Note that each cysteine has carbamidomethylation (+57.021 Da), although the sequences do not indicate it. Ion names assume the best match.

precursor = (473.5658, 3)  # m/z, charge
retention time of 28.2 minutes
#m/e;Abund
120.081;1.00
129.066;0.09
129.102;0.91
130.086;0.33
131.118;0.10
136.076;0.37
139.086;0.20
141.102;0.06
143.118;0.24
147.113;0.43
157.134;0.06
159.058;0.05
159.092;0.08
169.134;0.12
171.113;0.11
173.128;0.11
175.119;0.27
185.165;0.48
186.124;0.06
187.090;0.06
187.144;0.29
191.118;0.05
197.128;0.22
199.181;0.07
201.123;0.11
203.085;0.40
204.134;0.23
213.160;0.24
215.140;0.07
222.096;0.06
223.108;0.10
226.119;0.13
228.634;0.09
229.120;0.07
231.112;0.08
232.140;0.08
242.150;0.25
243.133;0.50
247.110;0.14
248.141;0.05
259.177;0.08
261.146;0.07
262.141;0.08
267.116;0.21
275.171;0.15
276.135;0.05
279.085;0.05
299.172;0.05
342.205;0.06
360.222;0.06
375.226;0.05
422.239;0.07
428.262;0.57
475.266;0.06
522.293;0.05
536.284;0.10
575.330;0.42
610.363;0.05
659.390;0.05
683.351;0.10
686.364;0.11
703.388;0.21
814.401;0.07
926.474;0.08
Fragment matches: 120.081 = imm F, 129.102 = y1-H2O, 130.086 = y1-NH3, 147.113 = y1, 186.124 = y2-H2O, 204.134 = y2, 275.171 = y3, 276.135 = int. FAG, 279.085 = b2, 422.239 = y4, 536.284 = y5, 683.351 = y6, 926.474 = y8
First choice: MM[Oxidation]TIDKFNFAGK
Reliability: 50%
Could also be: M[Oxidation]MTIDKFNFAGK 45%
Same sequence; the site is what is uncertain.
Measured neutral mass: 1417.676 Da

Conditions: Digested with trypsin. Tandem mass spectra were obtained on Q Exactive HF by means of HCD fragmentation.